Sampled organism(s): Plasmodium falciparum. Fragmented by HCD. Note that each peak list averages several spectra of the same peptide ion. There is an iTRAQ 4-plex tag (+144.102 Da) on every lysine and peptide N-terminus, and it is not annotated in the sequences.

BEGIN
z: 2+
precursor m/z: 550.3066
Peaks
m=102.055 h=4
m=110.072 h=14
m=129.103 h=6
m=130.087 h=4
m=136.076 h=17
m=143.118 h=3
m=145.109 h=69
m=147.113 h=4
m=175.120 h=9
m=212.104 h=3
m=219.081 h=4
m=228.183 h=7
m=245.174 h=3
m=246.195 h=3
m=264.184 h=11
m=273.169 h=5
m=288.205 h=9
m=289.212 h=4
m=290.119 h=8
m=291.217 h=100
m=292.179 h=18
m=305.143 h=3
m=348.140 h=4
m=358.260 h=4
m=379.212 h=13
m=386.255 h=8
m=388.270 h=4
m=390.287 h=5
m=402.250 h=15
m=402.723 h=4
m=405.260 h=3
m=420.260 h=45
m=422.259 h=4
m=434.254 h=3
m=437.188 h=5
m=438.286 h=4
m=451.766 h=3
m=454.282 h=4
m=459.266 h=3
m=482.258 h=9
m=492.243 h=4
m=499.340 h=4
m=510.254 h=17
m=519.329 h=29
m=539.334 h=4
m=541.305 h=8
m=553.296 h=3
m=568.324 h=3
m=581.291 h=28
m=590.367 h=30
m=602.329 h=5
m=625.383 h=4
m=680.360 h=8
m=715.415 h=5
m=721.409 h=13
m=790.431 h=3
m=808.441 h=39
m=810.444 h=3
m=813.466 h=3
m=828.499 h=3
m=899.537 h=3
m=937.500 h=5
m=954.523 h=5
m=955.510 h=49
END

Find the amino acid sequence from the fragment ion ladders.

The precursor ion at m/z 550.3066 carries charge 2+, so its neutral mass is 1098.599 Da.

y series read C-terminus first; origin at water plus a proton (19.018):
y1 291.217: +272.199 = K(+144.10)
y2 420.260: +129.043 = E
y3 519.329: +99.069 = V
y4 590.367: +71.038 = A
y5 721.409: +131.042 = M
y6 808.441: +87.032 = S
Interval from the last y ion to the full peptide (MH+): 291.16 = F with the terminal +144.10

b series, read from the N-terminus, beginning at a proton (1.007):
b1 292.179: +291.172 = F with the terminal +144.10
b2 379.212: +87.033 = S
b3 510.254: +131.042 = M
b4 581.291: +71.037 = A
b5 680.360: +99.069 = V
What is left from the last b ion to MH+ less water: 401.24 = a gap, perhaps E + K(+144.10)

The spectrum is assigned to FSMAVEK, calculated mass 1098.599 Da.

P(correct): 99%
Identified fragments: 102.055 (immonium E), 145.109 (intact tag), 219.081 (internal-SM), 264.184 (a1), 290.119 (internal-SMA), 291.217 (y1), 292.179 (b1), 379.212 (b2), 402.250 (y2-H2O), 420.260 (y2), 482.258 (a3), 492.243 (b3-H2O), 510.254 (b3), 519.329 (y3), 541.305 (prec-H2O++), 553.296 (a4), 581.291 (b4), 590.367 (y4), 680.360 (b5), 721.409 (y5), 790.431 (y6-H2O), 808.441 (y6)